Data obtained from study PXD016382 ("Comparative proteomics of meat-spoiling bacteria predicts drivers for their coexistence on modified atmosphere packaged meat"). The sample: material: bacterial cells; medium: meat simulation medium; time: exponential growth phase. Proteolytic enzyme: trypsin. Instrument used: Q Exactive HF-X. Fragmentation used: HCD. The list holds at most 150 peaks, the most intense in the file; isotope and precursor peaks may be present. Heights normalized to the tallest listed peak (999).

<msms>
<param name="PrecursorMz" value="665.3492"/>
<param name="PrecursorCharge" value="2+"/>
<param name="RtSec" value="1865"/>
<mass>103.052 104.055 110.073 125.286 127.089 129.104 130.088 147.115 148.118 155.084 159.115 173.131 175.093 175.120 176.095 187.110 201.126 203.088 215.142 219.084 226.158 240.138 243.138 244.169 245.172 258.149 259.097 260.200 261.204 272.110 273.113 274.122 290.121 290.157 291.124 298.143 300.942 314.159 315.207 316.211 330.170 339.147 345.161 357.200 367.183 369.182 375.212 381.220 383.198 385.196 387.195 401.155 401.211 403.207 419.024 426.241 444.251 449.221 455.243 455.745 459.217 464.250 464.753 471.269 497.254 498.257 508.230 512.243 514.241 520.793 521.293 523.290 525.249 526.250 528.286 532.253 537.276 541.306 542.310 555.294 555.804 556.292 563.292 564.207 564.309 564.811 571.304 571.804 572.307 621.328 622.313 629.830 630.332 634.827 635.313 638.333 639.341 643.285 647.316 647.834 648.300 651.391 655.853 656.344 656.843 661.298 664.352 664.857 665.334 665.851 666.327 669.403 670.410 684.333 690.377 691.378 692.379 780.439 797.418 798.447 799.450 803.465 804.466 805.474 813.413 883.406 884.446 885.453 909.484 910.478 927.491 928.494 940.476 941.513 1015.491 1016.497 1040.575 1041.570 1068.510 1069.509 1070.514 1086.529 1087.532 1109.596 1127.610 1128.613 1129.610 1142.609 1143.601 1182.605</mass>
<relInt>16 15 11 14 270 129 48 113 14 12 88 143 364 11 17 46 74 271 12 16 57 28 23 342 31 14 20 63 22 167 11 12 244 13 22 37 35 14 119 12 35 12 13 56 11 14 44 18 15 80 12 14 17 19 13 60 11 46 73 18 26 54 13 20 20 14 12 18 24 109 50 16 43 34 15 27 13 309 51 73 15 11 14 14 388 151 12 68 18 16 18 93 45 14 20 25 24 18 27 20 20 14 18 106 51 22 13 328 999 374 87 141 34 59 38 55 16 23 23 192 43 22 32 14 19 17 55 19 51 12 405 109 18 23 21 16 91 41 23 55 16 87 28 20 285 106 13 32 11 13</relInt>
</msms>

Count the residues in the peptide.
Length: 12 residues.

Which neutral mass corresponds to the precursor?
With 1.00728 as the proton mass, (m/z − 1.00728) × 2 = 1328.684 Da.

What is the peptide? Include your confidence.
AMSIEEKPEAPK
How sure: 99%

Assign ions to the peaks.
- 129.10: y1-H2O+
- 130.09: y1-NH3+
- 147.12: y1+
- 148.12: y1+ M+1
- 173.13: internal SI-CO
- 175.09: a2+
- 176.10: a2+ M+1
- 201.13: internal SI
- 203.09: b2+
- 215.14: internal IE-CO
- 219.08: internal MS
- 226.16: y2-H2O+
- 240.14: internal EK-H2O
- 243.14: internal IE
- 244.17: y2+
- 245.17: y2+ M+1
- 258.15: internal EK
- 259.10: internal EE
- 272.11: b3-H2O+
- 273.11: b3-H2O+ M+1
- 290.12: b3+
- 291.12: b3+ M+1
- 298.14: internal PEA
- 315.21: y3+
- 316.21: y3+ M+1
- 330.17: internal SIE
- 369.18: internal EEK-H2O
- 375.21: a4+
- 385.20: b4-H2O+
- 387.20: internal EEK
- 403.21: b4+
- 426.24: y4-H2O+
- 444.25: y4+
- 455.24: y8-H2O++
- 455.75: y8-H2O++ M+1
- 459.22: internal SIEE
- 464.25: y8++
- 464.75: y8++ M+1
- 514.24: b5-H2O+
- 520.79: y9++
- 521.29: y9++ M+1
- 523.29: y5-H2O+
- 532.25: b5+
- 541.31: y5+
- 542.31: y5+ M+1
- 564.31: y10++
- 564.81: y10++ M+1
- 629.83: y11++
- 630.33: y11++ M+1
- 643.29: b6-H2O+
- 651.39: y6-H2O+
- 656.34: precursor-H2O++
- 656.84: precursor-H2O++ M+1
- 661.30: b6+
- 669.40: y6+
- 670.41: y6+ M+1
- 780.44: y7-H2O+
- 798.45: y7+
- 799.45: y7+ M+1
- 909.48: y8-H2O+
- 927.49: y8+
- 928.49: y8+ M+1
- 1015.49: b9+
- 1016.50: b9+ M+1
- 1040.58: y9+
- 1041.57: y9+ M+1
- 1068.51: b10-H2O+
- 1069.51: b10-NH3+
- 1070.51: b10-NH3+ M+1
- 1086.53: b10+
- 1087.53: b10+ M+1
- 1109.60: y10-H2O+
- 1127.61: y10+
- 1128.61: y10+ M+1
- 1129.61: y10+ M+2
Probably mixed in: SVSNHIATEEIK [z=2] - b2+ 187.11, y2+ 260.20, b5+ 525.25, b6+ 638.33, y6+ 690.38, y7+ 803.47